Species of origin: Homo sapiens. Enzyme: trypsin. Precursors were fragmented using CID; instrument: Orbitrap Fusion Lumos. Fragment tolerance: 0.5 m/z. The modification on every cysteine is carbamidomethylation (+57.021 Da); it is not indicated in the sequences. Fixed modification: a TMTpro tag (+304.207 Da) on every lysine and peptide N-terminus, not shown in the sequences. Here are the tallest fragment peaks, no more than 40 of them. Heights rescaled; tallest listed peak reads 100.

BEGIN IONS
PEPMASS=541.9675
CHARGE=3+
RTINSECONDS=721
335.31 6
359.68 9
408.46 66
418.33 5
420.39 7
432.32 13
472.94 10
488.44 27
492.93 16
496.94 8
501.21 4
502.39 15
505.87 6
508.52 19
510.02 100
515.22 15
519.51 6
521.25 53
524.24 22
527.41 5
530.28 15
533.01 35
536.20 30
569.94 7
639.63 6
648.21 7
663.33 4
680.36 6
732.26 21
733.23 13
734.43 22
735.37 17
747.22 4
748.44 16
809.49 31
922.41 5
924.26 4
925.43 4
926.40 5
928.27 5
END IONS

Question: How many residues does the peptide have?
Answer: 12 residues in total.

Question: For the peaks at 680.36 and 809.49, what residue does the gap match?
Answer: gap=129.13; residue=glutamate (E); residue mass=129.04

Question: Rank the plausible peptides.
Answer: RAPADEGHRPLT (99%)

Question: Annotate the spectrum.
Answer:
408.46: b5++
432.32: b9+++
472.94: b6++
501.21: b7++
502.39: b11+++
515.22: b2-NH3+
536.20: prec-H2O+++
569.94: b8++
663.33: y6-NH3+
680.36: y6+
809.49: y7+
924.26: y8+